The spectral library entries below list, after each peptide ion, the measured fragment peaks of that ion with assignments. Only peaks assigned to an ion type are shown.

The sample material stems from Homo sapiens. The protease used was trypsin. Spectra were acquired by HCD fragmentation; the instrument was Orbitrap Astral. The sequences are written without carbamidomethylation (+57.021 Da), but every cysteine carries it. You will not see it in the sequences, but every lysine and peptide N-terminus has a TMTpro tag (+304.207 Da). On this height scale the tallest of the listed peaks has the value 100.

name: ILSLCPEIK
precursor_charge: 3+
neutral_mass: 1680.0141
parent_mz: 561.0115
mz: [199.108,227.103,305.212,387.133,390.303,395.750,418.298,451.321,531.380,564.400,600.405,618.417,693.442,713.486,731.499,790.497,891.536]
intensity: [27.9,57.0,13.6,10.8,20.6,53.6,53.8,100.0,95.2,48.1,27.5,54.7,15.4,13.6,56.7,22.1,59.5]
ann: ["internal PE-CO","internal PE","tag ion","internal CPE","a1","y4 2+","b1","y1","b2","y2","b3-H2O","b3","y3","b4-H2O","b4","y4","b5"]
Estimated probability: 99%